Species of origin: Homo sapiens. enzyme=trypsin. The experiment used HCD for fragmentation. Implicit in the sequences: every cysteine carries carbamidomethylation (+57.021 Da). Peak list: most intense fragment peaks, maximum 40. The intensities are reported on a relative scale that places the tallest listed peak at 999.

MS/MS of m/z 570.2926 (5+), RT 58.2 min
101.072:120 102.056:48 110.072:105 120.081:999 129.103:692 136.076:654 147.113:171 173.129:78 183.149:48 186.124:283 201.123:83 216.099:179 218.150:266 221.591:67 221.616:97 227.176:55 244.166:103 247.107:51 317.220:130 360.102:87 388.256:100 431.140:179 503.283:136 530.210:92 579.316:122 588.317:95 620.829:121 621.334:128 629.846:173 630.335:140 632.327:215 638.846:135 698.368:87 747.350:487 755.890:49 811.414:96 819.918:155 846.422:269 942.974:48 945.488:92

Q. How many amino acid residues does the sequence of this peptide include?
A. 26 amino acid residues.

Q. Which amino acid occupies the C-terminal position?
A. Lysine, written K.

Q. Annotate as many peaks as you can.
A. 101.072 imm(Q), 102.056 imm(E), 110.072 imm(H), 120.081 imm(F), 129.103 y1-H2O, 136.076 imm(Y), 147.113 y1, 186.124 b2, 201.123 y2-NH3, 216.099 int SQ, 218.150 y2, 317.220 y3, 360.102 int DEN(+0.98), 388.256 y4, 431.140 int DEN(+0.98)A, 503.283 y5, 579.316 b11-H2O^2+, 588.317 b11^2+, 629.846 b12-H2O^2+, 630.335 b12-NH3^2+, 632.327 y6, 638.846 b12^2+, 747.350 y7, 755.890 b14^2+, 811.414 b15-NH3^2+, 819.918 b15^2+, 846.422 y8, 942.974 b17-H2O^2+, 945.488 y9

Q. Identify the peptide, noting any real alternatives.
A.
#1 GKPIHHFLGTSTFSQYTVVDEN(+0.98)AVAK (prob. 99%)